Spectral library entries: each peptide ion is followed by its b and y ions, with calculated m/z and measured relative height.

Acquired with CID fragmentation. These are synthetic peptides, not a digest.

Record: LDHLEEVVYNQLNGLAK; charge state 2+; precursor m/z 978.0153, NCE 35
331.234 : 1% = y3
366.177 : 14% = b3
388.255 : 12% = y4
429.246 : 3% = y8 2+
468.245 : 2% = b8 2+
479.261 : 12% = b4
502.298 : 9% = y5
510.777 : 2% = y9 2+
560.311 : 2% = y10 2+
608.304 : 24% = b5
615.382 : 7% = y6
674.367 : 3% = y12 2+
727.370 : 4% = b12 2+
737.346 : 30% = b6
743.441 : 10% = y7
784.391 : 4% = b13 2+
795.430 : 4% = y14 2+
836.415 : 78% = b7
857.484 : 36% = y8
863.960 : 69% = y15 2+
869.444 : 3% = b15 2+
904.963 : 10% = b16 2+
921.473 : 4% = y16 2+
935.483 : 100% = b8
1020.547 : 61% = y9
1098.547 : 39% = b9
1119.616 : 43% = y10
1212.589 : 11% = b10
1218.684 : 21% = y11
1340.648 : 13% = b11
1347.727 : 18% = y12
1453.732 : 14% = b12
1476.769 : 19% = y13
1567.775 : 5% = b13
1589.853 : 6% = y14
1624.797 : 1% = b14
1737.881 : 4% = b15
1808.918 : 3% = b16

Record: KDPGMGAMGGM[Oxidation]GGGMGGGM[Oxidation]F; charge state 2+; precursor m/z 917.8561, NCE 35
313.122 : 3% = y2
341.182 : 1% = b3
370.143 : 2% = y3
398.203 : 2% = b4
427.165 : 2% = y4
484.186 : 8% = y5
525.214 : 1% = b11 2+
529.244 : 10% = b5
553.725 : 1% = b12 2+
582.236 : 2% = b13 2+
586.265 : 3% = b6
615.227 : 7% = y6
657.302 : 17% = b7
672.248 : 8% = y7
676.267 : 6% = b15 2+
704.777 : 70% = b16 2+
729.269 : 13% = y8
733.288 : 5% = b17 2+
761.799 : 6% = b18 2+
786.291 : 29% = y9
788.343 : 23% = b8
835.317 : 100% = b19 2+
845.364 : 11% = b9
902.386 : 4% = b10
933.326 : 1% = y10
990.348 : 5% = y11
1047.369 : 14% = y12
1049.421 : 30% = b11
1106.443 : 8% = b12
1163.464 : 12% = b13
1178.410 : 13% = y13
1220.486 : 10% = b14
1249.447 : 2% = y14
1306.468 : 10% = y15
1351.526 : 18% = b15
1408.548 : 5% = b16
1437.509 : 4% = y16
1465.569 : 4% = b17
1494.530 : 1% = y17
1522.591 : 6% = b18
1591.583 : 46% = y18
1706.610 : 1% = y19

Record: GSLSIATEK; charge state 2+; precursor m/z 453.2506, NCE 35
145.061 : 4% = b2
147.113 : 2% = y1
258.145 : 11% = b3
276.155 : 5% = y2
281.166 : 1% = y5 2+
345.177 : 23% = b4
377.203 : 31% = y3
381.224 : 71% = y7 2+
424.740 : 3% = y8 2+
448.240 : 12% = y4
458.261 : 1% = b5
529.298 : 12% = b6
561.324 : 44% = y5
630.346 : 6% = b7
648.356 : 100% = y6
759.388 : 4% = b8
761.440 : 27% = y7
848.472 : 1% = y8

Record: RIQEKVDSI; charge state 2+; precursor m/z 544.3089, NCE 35
219.134 : 9% = y2
264.150 : 1% = b4 2+
270.192 : 9% = b2
281.166 : 1% = y5 2+
328.198 : 3% = b5 2+
334.161 : 4% = y3
377.732 : 23% = b6 2+
398.251 : 22% = b3
433.229 : 3% = y4
435.246 : 100% = b7 2+
466.258 : 1% = y8 2+
478.762 : 43% = b8 2+
527.294 : 45% = b4
561.324 : 6% = y5
655.389 : 38% = b5
690.367 : 3% = y6
754.457 : 42% = b6
818.425 : 1% = y7
869.484 : 20% = b7
931.509 : 1% = y8
956.516 : 1% = b8

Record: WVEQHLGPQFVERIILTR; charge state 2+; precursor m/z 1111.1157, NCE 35
389.251 : 11% = y3
415.198 : 9% = b3
502.335 : 16% = y4
538.270 : 4% = b9 2+
543.256 : 14% = b4
615.419 : 69% = y5
661.338 : 9% = b11 2+
680.315 : 64% = b5
686.409 : 18% = y11 2+
714.920 : 36% = y12 2+
725.859 : 8% = b12 2+
771.462 : 85% = y13 2+
771.520 : 85% = y6
793.399 : 100% = b6
803.910 : 25% = b13 2+
839.991 : 32% = y14 2+
850.421 : 50% = b7
860.452 : 37% = b14 2+
900.562 : 20% = y7
947.473 : 27% = b8
999.631 : 9% = y8
1018.076 : 6% = y17 2+
1075.532 : 55% = b9
1146.699 : 13% = y9
1222.600 : 12% = b10
1274.758 : 9% = y10
1321.669 : 16% = b11
1371.811 : 18% = y11
1428.832 : 49% = y12
1450.711 : 65% = b12
1541.916 : 13% = y13
1606.812 : 7% = b13
1678.975 : 6% = y14
1719.897 : 7% = b14
1807.034 : 3% = y15
1832.981 : 14% = b15
1946.065 : 10% = b16

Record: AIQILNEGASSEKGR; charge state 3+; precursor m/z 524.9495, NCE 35
175.119 : 1% = y1
180.621 : 1% = y3 2+
185.128 : 6% = b2
232.140 : 1% = y2
245.143 : 1% = y4 2+
288.659 : 1% = y5 2+
313.187 : 10% = b3
332.175 : 1% = y6 2+
360.235 : 1% = y3
367.693 : 1% = y7 2+
396.204 : 2% = y8 2+
426.271 : 6% = b4
460.725 : 2% = y9 2+
489.278 : 1% = y4
517.747 : 18% = y10 2+
539.355 : 3% = b5
574.289 : 31% = y11 2+
576.310 : 1% = y5
630.831 : 30% = y12 2+
653.398 : 1% = b6
663.342 : 1% = y6
671.354 : 1% = b13 2+
694.860 : 100% = y13 2+
699.865 : 1% = b14 2+
734.379 : 1% = y7
751.402 : 1% = y14 2+
782.441 : 1% = b7
791.401 : 1% = y8
839.462 : 1% = b8
910.499 : 1% = b9
920.443 : 1% = y9
997.531 : 1% = b10
1034.486 : 1% = y10
1084.563 : 1% = b11
1213.606 : 1% = b12

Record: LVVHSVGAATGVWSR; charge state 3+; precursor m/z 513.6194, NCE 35
175.119 : 3% = y1
213.160 : 11% = b2
225.147 : 2% = b4 2+
262.151 : 10% = y2
274.153 : 7% = y4 2+
302.664 : 4% = y5 2+
312.228 : 4% = b3
318.197 : 2% = b6 2+
346.708 : 1% = b7 2+
353.188 : 24% = y6 2+
382.227 : 7% = b8 2+
388.706 : 8% = y7 2+
417.745 : 29% = b9 2+
424.225 : 2% = y8 2+
448.230 : 100% = y3
449.287 : 25% = b4
452.735 : 6% = y9 2+
468.269 : 73% = b10 2+
496.780 : 41% = b11 2+
502.270 : 61% = y10 2+
546.314 : 67% = b12 2+
547.299 : 42% = y4
604.320 : 56% = y5
614.315 : 2% = y12 2+
635.388 : 7% = b6
639.354 : 9% = b13 2+
663.849 : 17% = y13 2+
682.870 : 14% = b14 2+
692.409 : 5% = b7
705.368 : 30% = y6
713.383 : 1% = y14 2+
763.446 : 13% = b8
776.405 : 4% = y7
834.483 : 16% = b9
847.442 : 1% = y8
904.464 : 1% = y9
935.531 : 3% = b10
992.552 : 6% = b11
1091.621 : 1% = b12

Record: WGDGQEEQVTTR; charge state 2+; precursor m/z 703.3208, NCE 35
244.108 : 4% = b2
276.167 : 15% = y2
359.135 : 12% = b3
367.196 : 1% = y6 2+
377.214 : 82% = y3
416.156 : 6% = b4
476.283 : 50% = y4
495.746 : 1% = y8 2+
524.257 : 3% = y9 2+
544.215 : 15% = b5
581.770 : 11% = y10 2+
604.341 : 61% = y5
610.281 : 14% = y11 2+
673.258 : 12% = b6
733.384 : 74% = y6
802.300 : 11% = b7
862.427 : 100% = y7
930.359 : 11% = b8
990.485 : 20% = y8
1029.427 : 27% = b9
1047.506 : 42% = y9
1130.475 : 6% = b10
1162.533 : 29% = y10
1219.555 : 23% = y11
1231.523 : 4% = b11

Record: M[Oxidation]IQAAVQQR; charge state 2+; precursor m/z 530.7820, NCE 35
175.119 : 6% = y1
261.127 : 24% = b2
265.656 : 1% = y4 2+
301.174 : 1% = y5 2+
303.178 : 20% = y2
336.693 : 1% = y6 2+
389.185 : 40% = b3
431.236 : 72% = y3
457.264 : 1% = y8 2+
460.222 : 26% = b4
530.305 : 1% = y4
531.260 : 1% = b5
601.342 : 54% = y5
630.328 : 42% = b6
672.379 : 80% = y6
758.387 : 11% = b7
800.437 : 100% = y7
886.445 : 7% = b8
913.521 : 2% = y8

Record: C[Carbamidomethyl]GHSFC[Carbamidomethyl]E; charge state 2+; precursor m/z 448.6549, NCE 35
148.060 : 32% = y1
218.059 : 1% = b2
295.113 : 6% = b5 2+
308.091 : 45% = y2
340.129 : 1% = y5 2+
355.118 : 6% = b3
368.640 : 2% = y6 2+
375.128 : 83% = b6 2+
442.150 : 6% = b4
455.159 : 1% = y3
542.192 : 3% = y4
589.219 : 51% = b5
679.250 : 1% = y5
736.272 : 1% = y6
749.249 : 100% = b6

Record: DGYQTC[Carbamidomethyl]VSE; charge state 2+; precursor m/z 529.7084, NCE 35
173.056 : 5% = b2
235.092 : 68% = y2
334.161 : 17% = y3
336.119 : 27% = b3
464.178 : 85% = b4
494.192 : 100% = y4
565.225 : 45% = b5
595.239 : 66% = y5
723.298 : 11% = y6
725.256 : 22% = b6
824.324 : 98% = b7
886.361 : 1% = y7
911.356 : 93% = b8
943.383 : 4% = y8